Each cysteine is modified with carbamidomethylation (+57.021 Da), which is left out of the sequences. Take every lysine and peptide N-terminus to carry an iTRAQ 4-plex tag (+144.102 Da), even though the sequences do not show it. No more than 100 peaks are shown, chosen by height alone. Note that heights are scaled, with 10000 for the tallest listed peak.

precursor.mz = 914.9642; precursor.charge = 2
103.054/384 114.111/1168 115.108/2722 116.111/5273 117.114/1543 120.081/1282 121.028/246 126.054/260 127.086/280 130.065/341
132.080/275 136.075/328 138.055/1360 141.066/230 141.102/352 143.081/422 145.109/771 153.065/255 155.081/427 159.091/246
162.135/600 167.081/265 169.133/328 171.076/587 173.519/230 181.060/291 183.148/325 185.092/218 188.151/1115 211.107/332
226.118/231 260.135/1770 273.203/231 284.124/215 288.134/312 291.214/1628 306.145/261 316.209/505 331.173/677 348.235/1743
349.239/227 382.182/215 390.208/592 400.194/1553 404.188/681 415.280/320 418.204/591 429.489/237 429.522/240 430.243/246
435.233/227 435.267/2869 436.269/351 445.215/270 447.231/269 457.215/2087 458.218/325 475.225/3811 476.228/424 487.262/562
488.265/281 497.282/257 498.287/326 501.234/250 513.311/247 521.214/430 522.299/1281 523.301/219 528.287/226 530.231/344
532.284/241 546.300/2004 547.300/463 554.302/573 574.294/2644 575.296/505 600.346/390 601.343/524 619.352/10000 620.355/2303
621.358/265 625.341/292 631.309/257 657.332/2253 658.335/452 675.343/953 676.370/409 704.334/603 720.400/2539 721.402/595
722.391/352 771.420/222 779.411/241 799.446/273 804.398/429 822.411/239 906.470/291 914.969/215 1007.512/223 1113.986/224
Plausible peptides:
- DASGVTFTWTPSSGK: 99%
Mods: only the fixed ones
Error: -5.9 ppm
Matched intensity: 75%
Species: Homo sapiens
Residues whose order the peaks leave open: none
Fragment assignments: 291.214 y1 | 348.235 y2 | 435.267 y3 | 522.299 y4 | 619.352 y5 | 720.400 y6 | 906.470 y7 | 260.135 b1 | 331.173 b2 | 418.204 b3 | 475.225 b4 | 574.294 b5 | 675.343 b6 | 822.411 b7 | 273.203 y1-18 | 601.343 y5-18 | 400.194 b3-18 | 457.215 b4-18 | 657.332 b6-18 | 804.398 b7-18 | 390.208 a3 | 447.231 a4 | 546.300 a5 | 914.969 p(2+) | 167.081 internal-PS-18 | 185.092 internal-PS | 288.134 internal-TW | 120.081 immonium F | 159.091 immonium W | 145.109 intact tag | 114.111 reporter | 115.108 reporter | 116.111 reporter | 117.114 reporter | 349.239 y2+i | 436.269 y3+i | 458.218 b4-18+i | 476.228 b4+i | 523.301 y4+i | 547.300 a5+i | 575.296 b5+i | 620.355 y5+i | 621.358 y5+2i | 658.335 b6-18+i | 721.402 y6+i

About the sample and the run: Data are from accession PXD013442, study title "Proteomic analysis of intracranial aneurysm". Taxonomy: Homo sapiens. Recorded for this sample: material: brain vessel tissue; groups in itraq mix: control and three intracranial aneurysm subgroups (pooled). Protease used: trypsin. The peptide ions were fragmented by HCD; the mass spectrometer was LTQ Orbitrap.